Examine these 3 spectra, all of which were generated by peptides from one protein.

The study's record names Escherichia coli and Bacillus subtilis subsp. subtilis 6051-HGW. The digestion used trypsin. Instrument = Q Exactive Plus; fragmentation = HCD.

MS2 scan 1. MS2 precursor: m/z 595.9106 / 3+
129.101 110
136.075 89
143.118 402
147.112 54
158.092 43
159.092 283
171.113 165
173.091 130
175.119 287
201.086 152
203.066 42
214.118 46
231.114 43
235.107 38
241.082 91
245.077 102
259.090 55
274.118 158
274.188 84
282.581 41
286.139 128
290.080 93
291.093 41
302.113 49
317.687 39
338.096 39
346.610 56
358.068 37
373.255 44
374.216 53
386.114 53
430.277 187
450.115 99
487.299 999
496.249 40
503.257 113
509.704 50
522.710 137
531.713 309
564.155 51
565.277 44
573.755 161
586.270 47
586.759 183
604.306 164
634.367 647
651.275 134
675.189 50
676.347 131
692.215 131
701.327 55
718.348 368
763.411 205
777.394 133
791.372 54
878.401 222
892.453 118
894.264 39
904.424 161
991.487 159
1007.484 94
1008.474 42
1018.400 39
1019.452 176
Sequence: C[+57.0215]EC[+57.0215]NQSDEEFGGVVR (firm)
Fragment matches:
175.119 → y1
274.188 → y2
373.255 → y3
430.277 → y4
487.299 → y5
634.367 → y6
317.687 → y6²⁺
763.411 → y7
892.453 → y8
1007.484 → y9
290.080 → b2
450.115 → b3
564.155 → b4
692.215 → b5
894.264 → b7
158.092 → y1-NH3
675.189 → b5-NH3
214.118 → GGV internal

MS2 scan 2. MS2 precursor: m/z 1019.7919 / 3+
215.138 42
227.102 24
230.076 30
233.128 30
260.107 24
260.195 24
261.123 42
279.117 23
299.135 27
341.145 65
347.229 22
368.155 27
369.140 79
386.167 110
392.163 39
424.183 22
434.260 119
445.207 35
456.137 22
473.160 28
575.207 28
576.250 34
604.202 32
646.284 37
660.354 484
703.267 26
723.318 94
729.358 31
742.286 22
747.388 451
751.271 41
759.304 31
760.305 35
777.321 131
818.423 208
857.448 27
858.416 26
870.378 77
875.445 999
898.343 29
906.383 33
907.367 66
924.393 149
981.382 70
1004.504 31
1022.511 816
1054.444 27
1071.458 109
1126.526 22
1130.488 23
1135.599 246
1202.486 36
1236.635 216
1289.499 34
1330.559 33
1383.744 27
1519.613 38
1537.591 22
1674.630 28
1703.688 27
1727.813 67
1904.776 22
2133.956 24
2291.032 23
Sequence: SNPSPYMFFMQDNDFTLFGASPESSLK (firm)
Fragment matches:
260.195 → y2
347.229 → y3
434.260 → y4
660.354 → y6
747.388 → y7
818.423 → y8
875.445 → y9
1022.511 → y10
1135.599 → y11
1236.635 → y12
1727.813 → y16
2133.956 → y19
299.135 → b3
386.167 → b4
646.284 → b6
777.321 → b7
924.393 → b8
1071.458 → b9
1202.486 → b10
1330.559 → b11
858.416 → y9-NH3
1004.504 → y10-H2O
368.155 → b4-H2O
369.140 → b4-NH3
759.304 → b7-H2O
760.305 → b7-NH3
906.383 → b8-H2O
907.367 → b8-NH3
1054.444 → b9-NH3
1904.776 → b16-H2O
215.138 → TL internal
227.102 → PE internal
230.076 → DN internal
233.128 → PY-CO internal
260.107 → MQ internal
261.123 → PY internal
279.117 → MF internal
392.163 → PYM internal
445.207 → PSPY internal
473.160 → QDND internal
576.250 → PSPYM internal
723.318 → PSPYMF internal

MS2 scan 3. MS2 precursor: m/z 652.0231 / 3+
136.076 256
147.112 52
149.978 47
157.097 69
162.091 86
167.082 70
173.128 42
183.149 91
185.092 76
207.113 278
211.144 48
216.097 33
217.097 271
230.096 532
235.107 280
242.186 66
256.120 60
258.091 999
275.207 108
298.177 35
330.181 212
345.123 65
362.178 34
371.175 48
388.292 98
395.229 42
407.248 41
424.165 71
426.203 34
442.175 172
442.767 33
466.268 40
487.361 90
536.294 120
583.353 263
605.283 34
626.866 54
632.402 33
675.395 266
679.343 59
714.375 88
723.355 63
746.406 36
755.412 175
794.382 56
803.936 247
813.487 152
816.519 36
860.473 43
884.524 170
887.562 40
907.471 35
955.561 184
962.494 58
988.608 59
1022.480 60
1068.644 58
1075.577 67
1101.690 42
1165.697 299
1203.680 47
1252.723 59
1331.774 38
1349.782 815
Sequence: FSLPC[+57.0215]PSPLAAYYVLKK (firm)
Fragment matches:
147.112 → y1
275.207 → y2
388.292 → y3
487.361 → y4
813.487 → y6
407.248 → y6²⁺
884.524 → y7
442.767 → y7²⁺
955.561 → y8
1068.644 → y9
1165.697 → y10
583.353 → y10²⁺
1252.723 → y11
626.866 → y11²⁺
1349.782 → y12
675.395 → y12²⁺
755.412 → y13²⁺
803.936 → y14²⁺
536.294 → y14³⁺
860.473 → y15²⁺
235.107 → b2
1331.774 → y12-H2O
746.406 → y13-H2O²⁺
217.097 → b2-H2O
330.181 → b3-H2O
207.113 → a2
157.097 → PS-CO internal
167.082 → PS-H2O internal
183.149 → LP-CO internal
185.092 → PS internal
211.144 → LP internal
230.096 → PC[+57.0215]-CO internal
242.186 → LK internal
258.091 → PC[+57.0215] internal
298.177 → SLP internal
345.123 → C[+57.0215]PS internal
371.175 → LPC[+57.0215] internal
395.229 → PSPL internal
426.203 → YYV internal
442.175 → PC[+57.0215]PS internal
466.268 → PSPLA internal
679.343 → PLAAYY internal
136.076 → immonium Y

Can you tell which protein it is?
Anthranilate synthase component 1 (trpE, P00895, Escherichia coli).

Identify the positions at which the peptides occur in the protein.
CECNQSDEEFGGVVR (236-250), FSLPCPSPLAAYYVLKK (270-286), SNPSPYMFFMQDNDFTLFGASPESSLK (287-313).

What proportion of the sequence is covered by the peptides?
59 of the 520 residues, or 11%.